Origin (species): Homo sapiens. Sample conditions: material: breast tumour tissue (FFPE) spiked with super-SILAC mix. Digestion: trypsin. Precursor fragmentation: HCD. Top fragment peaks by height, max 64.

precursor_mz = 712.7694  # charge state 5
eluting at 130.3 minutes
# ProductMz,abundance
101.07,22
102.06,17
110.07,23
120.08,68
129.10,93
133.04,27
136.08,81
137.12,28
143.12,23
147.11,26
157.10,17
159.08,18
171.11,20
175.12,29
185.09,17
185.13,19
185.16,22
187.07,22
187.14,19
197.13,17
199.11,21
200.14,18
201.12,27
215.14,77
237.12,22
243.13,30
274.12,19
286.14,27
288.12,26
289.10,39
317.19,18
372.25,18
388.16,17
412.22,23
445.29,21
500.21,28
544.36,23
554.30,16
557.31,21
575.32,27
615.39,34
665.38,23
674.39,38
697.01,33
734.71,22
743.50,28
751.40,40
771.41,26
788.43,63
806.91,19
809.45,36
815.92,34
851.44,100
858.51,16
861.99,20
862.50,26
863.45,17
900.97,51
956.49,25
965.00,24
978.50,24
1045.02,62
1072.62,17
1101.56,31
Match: KTFPTVNPSTGEVIC[Carbamidomethyl]QVAEGDKEDVDKAVKAAR
Confidence: 0.99
Alternatives: none
Mods: carbamidomethylation on C15 | Molecular formula: C152H251N43O53S | Monoisotopic mass: 3558.7988 Da | Intensity explained: 69% | Bonds covered: 20 of 32 | Protein match: Aldehyde dehydrogenase, mitochondrial (ALDH2, P05091) | Observed mass: 3558.811 Da | Residues whose order the peaks leave open: K1-T5, P8-S9, T10-V13, G20-D21, K22-E23, D24-V25
Fragment ions: 851.44 (y16++); 120.08 (imm(F)); 788.43 (b7+); 1045.02 (y19++); 900.97 (y17++); 751.40 (y14++); 289.10 (internal-C[Carbamidomethyl]Q); 674.39 (b6+); 815.92 (y15++); 615.39 (y6+); 697.01 (y19+++); 1101.56 (y20++); 175.12 (y1+); 743.50 (y7+); 286.14 (internal-PST); 133.04 (imm(C(cam))); 575.32 (b5+); 201.12 (internal-TV); 771.41 (b7-NH3+); 288.12 (internal-TGE); 956.49 (b18-H2O++); 965.00 (y18++); 143.12 (internal-VA-CO); 665.38 (y12++); 544.36 (y5+); 412.22 (internal-PTVN); 734.71 (y20+++); 101.07 (imm(Q)); 187.07 (internal-GE); 199.11 (internal-PT); 445.29 (y4+); 557.31 (b5-H2O+); 171.11 (internal-VA); 274.12 (internal-IC[Carbamidomethyl]); 806.91 (y15-H2O++); 372.25 (y7++); 200.14 (internal-KA); 159.08 (internal-TG); 317.19 (y3+); 863.45 (y24+++); 102.06 (imm(E)); 388.16 (internal-C[Carbamidomethyl]QV); 157.10 (internal-PS-CO); 185.09 (internal-PS); 1072.62 (y10+); 858.51 (y8+)